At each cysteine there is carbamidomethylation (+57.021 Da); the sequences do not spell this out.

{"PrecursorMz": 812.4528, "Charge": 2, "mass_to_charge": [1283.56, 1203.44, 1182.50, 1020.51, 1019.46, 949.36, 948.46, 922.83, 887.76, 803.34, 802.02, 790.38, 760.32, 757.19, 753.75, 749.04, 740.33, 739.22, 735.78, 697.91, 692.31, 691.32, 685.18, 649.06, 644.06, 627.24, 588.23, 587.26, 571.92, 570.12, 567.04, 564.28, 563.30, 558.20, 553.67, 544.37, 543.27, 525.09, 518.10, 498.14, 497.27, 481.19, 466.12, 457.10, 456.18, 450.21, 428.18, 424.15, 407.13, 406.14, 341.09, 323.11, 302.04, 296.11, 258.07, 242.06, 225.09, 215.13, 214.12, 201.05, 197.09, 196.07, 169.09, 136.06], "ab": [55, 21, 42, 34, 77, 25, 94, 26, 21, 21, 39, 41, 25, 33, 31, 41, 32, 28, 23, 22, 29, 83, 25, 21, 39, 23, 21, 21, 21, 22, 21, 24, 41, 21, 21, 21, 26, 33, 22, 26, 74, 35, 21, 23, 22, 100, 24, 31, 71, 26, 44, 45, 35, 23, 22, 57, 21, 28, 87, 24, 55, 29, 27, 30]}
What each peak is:
136.06,imm(Y)
214.12,a2
225.09,b2-NH3
242.06,b2
323.11,b3-H2O
341.09,b3
424.15,b4-H2O
450.21,y4
563.30,y5
587.26,b5-H2O
691.32,y7
692.31,y7 isotope
790.38,y8
803.34,parent-H2O++
948.46,y10
949.36,y10 isotope
1019.46,y11
1020.51,y11 isotope
1182.50,y12
1283.56,y13
Sequences that fit:
* QIVTYASAVGAITTTK (0.98)
Molecular formula: C72H122N18O24; Calculated monoisotopic mass: 1622.8879 Da; Precursor error: +1.9 ppm; Backbone bonds with an ion: 9 of 15; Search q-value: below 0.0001; Protein: PfkB (Tery_2734, Q111A6); Taxon: Trichodesmium erythraeum

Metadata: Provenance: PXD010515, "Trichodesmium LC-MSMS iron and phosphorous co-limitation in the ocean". Taxonomy: Trichodesmium erythraeum IMS101. Recorded for this sample: strain: IMS101. The proteins were cleaved with trypsin. Mass spectrometer used: Orbitrap Fusion. MS2 resolution: low (0.5 m/z tolerance).